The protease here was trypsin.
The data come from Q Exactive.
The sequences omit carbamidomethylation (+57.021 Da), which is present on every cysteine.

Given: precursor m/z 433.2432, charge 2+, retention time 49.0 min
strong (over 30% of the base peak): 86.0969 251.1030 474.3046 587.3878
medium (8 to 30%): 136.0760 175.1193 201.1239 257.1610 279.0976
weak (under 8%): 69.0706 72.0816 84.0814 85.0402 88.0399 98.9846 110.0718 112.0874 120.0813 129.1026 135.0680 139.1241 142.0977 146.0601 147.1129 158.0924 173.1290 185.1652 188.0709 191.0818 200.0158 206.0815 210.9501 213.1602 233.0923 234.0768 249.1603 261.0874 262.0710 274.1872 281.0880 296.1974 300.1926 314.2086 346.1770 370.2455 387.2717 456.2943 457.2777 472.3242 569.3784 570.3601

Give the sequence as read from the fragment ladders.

The precursor is at m/z 433.2432, its charge is 2+, and its neutral mass is 864.472 Da.

The y series is read from the C-terminus and starts from water plus a proton (19.018):
y1 175.1193: +156.1015 = R
y2 274.1872: +99.0679 = V
y3 387.2717: +113.0845 = L/I
y4 474.3046: +87.0329 = S
y5 587.3878: +113.0832 = L/I
From the last y ion to the intact peptide (MH+): 278.09 = possibly D + Y, or F + M, or M + M(+15.99)

Putting the steps together: [278.09 Da]LSLVR. This is not a full sequence. Mass does not tell L from I, so L stands for either.

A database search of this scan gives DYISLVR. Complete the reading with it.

278.09 = DY (calculated 278.090)
Calculated mass 864.471 Da; observed 864.472 Da.

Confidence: 99%
Labelled peaks:
72.08  Imm-V
86.10  Imm-L/I
88.04  a1
112.09  Imm-R-NH3
136.08  Imm-Y
158.09  y1-NH3
173.13  int. IS-CO
175.12  y1
185.17  int. LV-CO
201.12  int. IS
213.16  int. LV
251.10  a2
257.16  y2-NH3
261.09  b2-H2O
274.19  y2
279.10  b2
296.20  int. ISL-H2O
300.19  int. SLV
314.21  int. ISL
370.25  y3-NH3
387.27  y3
456.29  y4-H2O
457.28  y4-NH3
474.30  y4
569.38  y5-H2O
570.36  y5-NH3
587.39  y5